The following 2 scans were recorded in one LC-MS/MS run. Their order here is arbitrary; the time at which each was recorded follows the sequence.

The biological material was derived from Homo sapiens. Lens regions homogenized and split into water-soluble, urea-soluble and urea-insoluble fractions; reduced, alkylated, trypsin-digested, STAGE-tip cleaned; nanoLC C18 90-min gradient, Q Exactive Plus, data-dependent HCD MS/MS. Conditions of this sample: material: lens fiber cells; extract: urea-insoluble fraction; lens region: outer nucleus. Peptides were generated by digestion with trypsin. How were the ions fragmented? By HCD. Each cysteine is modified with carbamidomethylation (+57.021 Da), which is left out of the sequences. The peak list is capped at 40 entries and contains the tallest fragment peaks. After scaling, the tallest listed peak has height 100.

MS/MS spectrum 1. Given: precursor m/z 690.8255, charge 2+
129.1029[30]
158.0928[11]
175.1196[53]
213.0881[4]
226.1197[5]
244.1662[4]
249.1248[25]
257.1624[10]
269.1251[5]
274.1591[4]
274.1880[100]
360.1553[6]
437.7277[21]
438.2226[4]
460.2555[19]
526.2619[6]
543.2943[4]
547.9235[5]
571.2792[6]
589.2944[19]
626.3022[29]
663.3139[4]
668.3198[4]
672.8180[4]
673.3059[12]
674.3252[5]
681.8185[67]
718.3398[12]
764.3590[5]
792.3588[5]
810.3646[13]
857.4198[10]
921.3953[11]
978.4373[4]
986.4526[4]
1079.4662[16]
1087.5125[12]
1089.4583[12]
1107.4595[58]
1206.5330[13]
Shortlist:
* EFTEREQ[+0.9840]GEVR: secure
Annotated peaks: 175.1196 -> y1, 274.1880 -> y2, 460.2555 -> y4, 589.2944 -> y5, 718.3398 -> y6, 437.7277 -> y7(2+), 626.3022 -> y10(2+), 663.3139 -> b5, 792.3588 -> b6, 921.3953 -> b7, 1107.4595 -> b9, 1206.5330 -> b10, 158.0928 -> y1-NH3, 257.1624 -> y2-NH3, 571.2792 -> y5-H2O, 857.4198 -> y7-NH3, 986.4526 -> y8-NH3, 1087.5125 -> y9-NH3, 360.1553 -> b3-H2O, 1089.4583 -> b9-H2O, 249.1248 -> a2, 764.3590 -> a6, 1079.4662 -> a9, 681.8185 -> prec-H2O(2+)
tR = 23.5 min

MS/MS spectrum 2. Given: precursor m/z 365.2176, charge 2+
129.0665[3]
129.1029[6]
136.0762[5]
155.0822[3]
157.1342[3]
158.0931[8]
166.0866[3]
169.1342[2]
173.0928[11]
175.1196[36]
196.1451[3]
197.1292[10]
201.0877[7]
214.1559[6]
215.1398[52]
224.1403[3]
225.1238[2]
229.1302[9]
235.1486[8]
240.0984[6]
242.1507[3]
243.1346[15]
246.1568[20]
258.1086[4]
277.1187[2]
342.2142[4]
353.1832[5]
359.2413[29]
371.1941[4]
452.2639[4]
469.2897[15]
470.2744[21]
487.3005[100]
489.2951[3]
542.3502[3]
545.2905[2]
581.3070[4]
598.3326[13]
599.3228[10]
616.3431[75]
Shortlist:
* LEAGLAR: secure
Annotated peaks: 175.1196 -> y1, 246.1568 -> y2, 359.2413 -> y3, 487.3005 -> y5, 616.3431 -> y6, 243.1346 -> b2, 371.1941 -> b4, 158.0931 -> y1-NH3, 229.1302 -> y2-NH3, 342.2142 -> y3-NH3, 470.2744 -> y5-NH3, 598.3326 -> y6-H2O, 599.3228 -> y6-NH3, 225.1238 -> b2-H2O, 353.1832 -> b4-H2O, 215.1398 -> a2, 129.0665 -> int AG, 173.0928 -> int EA-CO, 201.0877 -> int EA, 240.0984 -> int EAG-H2O, 242.1507 -> int AGL, 258.1086 -> int EAG
tR = 23.7 min